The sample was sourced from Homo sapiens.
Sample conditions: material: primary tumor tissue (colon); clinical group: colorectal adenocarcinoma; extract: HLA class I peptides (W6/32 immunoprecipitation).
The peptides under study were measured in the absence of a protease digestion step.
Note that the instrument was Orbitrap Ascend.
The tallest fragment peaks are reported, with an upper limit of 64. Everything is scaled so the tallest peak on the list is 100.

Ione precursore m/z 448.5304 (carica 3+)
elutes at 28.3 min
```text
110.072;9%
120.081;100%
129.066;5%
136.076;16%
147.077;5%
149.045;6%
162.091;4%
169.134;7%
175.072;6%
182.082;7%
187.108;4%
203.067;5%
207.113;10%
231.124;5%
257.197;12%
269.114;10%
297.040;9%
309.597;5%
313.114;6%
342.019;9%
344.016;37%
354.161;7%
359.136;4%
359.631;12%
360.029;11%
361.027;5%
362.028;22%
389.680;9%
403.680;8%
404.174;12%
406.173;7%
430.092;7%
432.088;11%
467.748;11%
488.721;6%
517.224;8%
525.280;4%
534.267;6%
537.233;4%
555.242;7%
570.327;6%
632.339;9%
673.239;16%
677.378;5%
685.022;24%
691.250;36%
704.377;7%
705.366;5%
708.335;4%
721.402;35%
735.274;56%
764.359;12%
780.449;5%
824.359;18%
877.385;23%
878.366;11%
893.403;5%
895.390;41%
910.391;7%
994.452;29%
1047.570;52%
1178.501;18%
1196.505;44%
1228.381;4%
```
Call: FSDTETEKHSY, 99%
Formula: C58H82N14O23
Backbone bonds with an ion: 9 of 10
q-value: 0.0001
From protein: Rho family-interacting cell polarization regulator 2 (RIPOR2, Q9Y4F9)
Protein positions: 692-702
Species: Homo sapiens
Explained peaks: 110.072 imm H, 120.081 imm F, 136.076 imm Y, 182.082 y1, 207.113 a2, 269.114 y2, 406.173 y3, 488.721 y8-H2O++, 534.267 y4, 555.242 y9++, 764.359 y6, 893.403 y7, 994.452 y8, 1178.501 y10-H2O, 1196.505 y10